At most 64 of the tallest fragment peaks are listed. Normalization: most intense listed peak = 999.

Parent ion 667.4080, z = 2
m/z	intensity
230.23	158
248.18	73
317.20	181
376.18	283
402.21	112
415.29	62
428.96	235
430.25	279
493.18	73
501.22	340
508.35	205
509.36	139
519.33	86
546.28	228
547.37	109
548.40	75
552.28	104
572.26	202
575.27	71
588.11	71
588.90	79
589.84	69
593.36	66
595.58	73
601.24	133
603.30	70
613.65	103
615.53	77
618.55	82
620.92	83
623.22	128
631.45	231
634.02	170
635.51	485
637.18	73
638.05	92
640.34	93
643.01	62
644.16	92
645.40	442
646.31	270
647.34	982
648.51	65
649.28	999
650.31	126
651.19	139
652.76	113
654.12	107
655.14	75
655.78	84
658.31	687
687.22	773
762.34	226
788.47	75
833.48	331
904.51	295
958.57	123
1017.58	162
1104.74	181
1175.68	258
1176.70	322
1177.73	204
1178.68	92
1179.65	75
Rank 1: (+229.16)-SLAADTK(+42.01)K(+229.16) 0.99
Modified residues: a TMT 6/10/11-plex tag on the N-terminus, acetylation on K7 and a TMT 6/10/11-plex tag on K8; Cleavages seen: 7 of 7; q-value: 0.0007; Organism: Homo sapiens; Residues the ladder does not order: none
Identified fragments: [(317.20, "b1"), (376.18, "y1"), (402.21, "a2"), (430.25, "b2"), (501.22, "b3"), (546.28, "y2"), (547.37, "y2 13C"), (572.26, "b4"), (647.34, "y3"), (648.51, "y3 13C"), (658.31, "prec-H2O²⁺"), (687.22, "b5"), (762.34, "y4"), (788.47, "b6"), (833.48, "y5"), (904.51, "y6"), (958.57, "b7"), (1017.58, "y7")]

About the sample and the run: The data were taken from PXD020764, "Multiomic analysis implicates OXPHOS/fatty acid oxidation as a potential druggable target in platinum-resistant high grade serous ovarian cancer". Sample source (organism): Homo sapiens. Digestion was done with trypsin. Measured on Orbitrap Fusion (CID). MS2 resolution: low (0.5 m/z tolerance).